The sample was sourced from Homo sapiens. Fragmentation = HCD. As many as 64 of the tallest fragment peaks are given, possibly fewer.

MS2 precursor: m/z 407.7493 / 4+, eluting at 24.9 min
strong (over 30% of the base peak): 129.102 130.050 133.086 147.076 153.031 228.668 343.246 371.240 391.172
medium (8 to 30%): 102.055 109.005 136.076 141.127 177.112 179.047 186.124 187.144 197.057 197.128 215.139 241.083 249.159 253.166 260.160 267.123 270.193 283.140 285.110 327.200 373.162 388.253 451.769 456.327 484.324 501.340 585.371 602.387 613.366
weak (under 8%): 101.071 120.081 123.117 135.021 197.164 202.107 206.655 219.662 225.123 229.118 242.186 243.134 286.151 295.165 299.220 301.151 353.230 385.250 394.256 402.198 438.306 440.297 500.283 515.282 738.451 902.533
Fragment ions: 147.076 (y1), 260.160 (y2), 388.253 (y3), 501.340 (y4), 602.387 (y5), 394.256 (y7++), 902.533 (y8), 451.769 (y8++), 270.193 (b2), 371.240 (b3), 186.124 (b3++), 484.324 (b4), 613.366 (b5), 130.050 (y1-NH3), 243.134 (y2-NH3), 385.250 (y7-H2O++), 253.166 (b2-NH3), 353.230 (b3-H2O), 343.246 (a3), 456.327 (a4), 585.371 (a5), 301.151 (internal DGK), 402.198 (internal DGKT), 500.283 (internal RTIE), 101.071 (immonium Q), 102.055 (immonium E)
Hits: {"IRTIELDGKTIKLQ": 0.99}
PTMs: none
Elemental formula: C72H130N20O22
Calculated monoisotopic mass: 1626.9669 Da
Precursor error: +0.8 ppm
Share of listed intensity explained: 40%
Observed mass: 1626.968 Da